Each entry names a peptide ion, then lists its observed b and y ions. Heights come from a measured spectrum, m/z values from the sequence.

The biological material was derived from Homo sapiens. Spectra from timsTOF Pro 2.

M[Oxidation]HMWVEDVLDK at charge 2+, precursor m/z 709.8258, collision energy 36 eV
285.102 84 b2
416.142 100 b3
474.292 68 y4
589.319 71 y5
701.290 100 b5
718.362 40 y6
817.430 53 y7
830.332 17 b6
945.359 58 b7
1003.509 70 y8
1044.428 20 b8
1134.550 61 y9
1157.512 72 b9

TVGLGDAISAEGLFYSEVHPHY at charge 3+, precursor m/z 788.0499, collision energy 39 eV
201.123 56 b2
258.145 74 b3
371.229 32 b4
416.193 35 y3
434.701 24 y7 2+
553.252 45 y4
589.767 57 y9 2+
614.314 18 b7
646.309 31 y10 2+
652.320 40 y5
674.820 43 y11 2+
727.398 9 b8
739.341 19 y12 2+
774.859 46 y13 2+
781.363 32 y6
814.430 41 b9
818.376 47 y14 2+
868.395 27 y7
874.918 25 y15 2+
885.468 66 b10
910.436 47 y16 2+
967.950 43 y17 2+
996.460 33 y18 2+
1014.510 23 b11
1031.458 100 y8
1071.532 24 b12
1081.513 33 y20 2+
1178.526 31 y9
1291.611 35 y10
1348.632 16 y11
1635.744 19 y14

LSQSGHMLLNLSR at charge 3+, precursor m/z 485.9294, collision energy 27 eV
262.151 39 y2
489.278 100 y4
602.362 81 y5
671.848 73 y12 2+
715.446 54 y6
846.487 45 y7
1040.567 21 y9